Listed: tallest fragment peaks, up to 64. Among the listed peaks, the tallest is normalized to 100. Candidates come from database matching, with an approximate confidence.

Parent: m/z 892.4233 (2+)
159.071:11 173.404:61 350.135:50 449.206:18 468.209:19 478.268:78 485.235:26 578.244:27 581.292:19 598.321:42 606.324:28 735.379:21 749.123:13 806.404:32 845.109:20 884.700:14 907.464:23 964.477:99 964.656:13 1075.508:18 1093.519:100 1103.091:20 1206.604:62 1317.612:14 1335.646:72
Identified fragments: 478.268 [y4], 606.324 [y6 +GA], 735.379 [y7 +E], 806.404 [y8 +A], 907.464 [y9 +T], 964.477 [y10 +G], 1093.519 [y11 +Q[+0.9840]], 1206.604 [y12 +I], 1335.646 [y13 +E], 350.135 [b3 +GEY], 449.206 [b4 +V], 578.244 [b5 +E], 1075.508 [y11-18]
Likeliest peptide: GEYVEIQ[+0.9840]GTAEGAPFSK [99%]
Modifications: deamidation on Q7 | Chemical formula: C79H118N18O29 | Intensity explained: 70% | Bond coverage: 10 of 16 | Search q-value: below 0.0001 | From protein: Ribonuclease PH (rph, A0A0D8FXU6) | Measured neutral mass: 1782.832 Da | Order taken from the database: G1-Y3, G12-A13, P14-K17

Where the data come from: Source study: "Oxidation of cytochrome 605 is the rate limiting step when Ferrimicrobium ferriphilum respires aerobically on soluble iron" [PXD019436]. organism=Ferrimicrobium acidiphilum DSM 19497. Conditions of this sample: strain: DSM 19497; material: cells. Digestion protease: trypsin. The instrument was Orbitrap Fusion, and the fragmentation method was HCD.